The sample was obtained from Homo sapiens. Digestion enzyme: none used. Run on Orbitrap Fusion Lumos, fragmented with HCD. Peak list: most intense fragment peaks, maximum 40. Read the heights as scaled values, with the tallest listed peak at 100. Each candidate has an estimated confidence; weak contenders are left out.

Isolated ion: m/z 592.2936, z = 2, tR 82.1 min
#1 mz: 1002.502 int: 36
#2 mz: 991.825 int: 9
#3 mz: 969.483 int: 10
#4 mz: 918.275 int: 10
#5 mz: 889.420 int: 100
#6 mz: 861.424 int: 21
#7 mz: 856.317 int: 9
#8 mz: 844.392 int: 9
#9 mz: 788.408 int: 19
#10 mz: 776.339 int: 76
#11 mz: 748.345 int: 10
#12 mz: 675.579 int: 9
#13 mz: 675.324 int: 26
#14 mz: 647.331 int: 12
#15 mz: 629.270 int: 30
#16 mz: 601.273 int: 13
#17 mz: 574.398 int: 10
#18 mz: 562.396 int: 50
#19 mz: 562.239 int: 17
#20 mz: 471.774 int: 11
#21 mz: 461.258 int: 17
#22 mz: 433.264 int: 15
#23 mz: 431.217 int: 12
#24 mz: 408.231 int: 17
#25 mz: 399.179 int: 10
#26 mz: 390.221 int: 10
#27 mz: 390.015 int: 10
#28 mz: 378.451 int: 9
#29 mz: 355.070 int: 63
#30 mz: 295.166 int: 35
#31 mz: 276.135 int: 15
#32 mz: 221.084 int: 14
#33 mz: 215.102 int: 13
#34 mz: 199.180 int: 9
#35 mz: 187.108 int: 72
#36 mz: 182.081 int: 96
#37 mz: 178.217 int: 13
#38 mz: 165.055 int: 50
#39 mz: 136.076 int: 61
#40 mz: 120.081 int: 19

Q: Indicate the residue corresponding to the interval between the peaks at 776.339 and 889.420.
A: The separation is 113.081, consistent with leucine or isoleucine (L/I) at residue mass 113.084.

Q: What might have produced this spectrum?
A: DVYNHFLLY
Posterior probability: 0.99
Other possibilities: none close

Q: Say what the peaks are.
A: 120.081 -> immonium F, 136.076 -> immonium Y, 182.081 -> y1, 187.108 -> a2, 215.102 -> b2, 295.166 -> y2, 399.179 -> int(NHF), 562.239 -> int(YNHF), 601.273 -> a5, 629.270 -> b5, 748.345 -> a6, 776.339 -> b6, 861.424 -> a7, 889.420 -> b7, 969.483 -> y7, 1002.502 -> b8

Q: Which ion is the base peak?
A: m/z 889.420 is labelled b7, which refers to the first 7 residues (DVYNHFL), charge 1+.

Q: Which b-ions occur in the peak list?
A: b2, b5, b6, b7 and b8.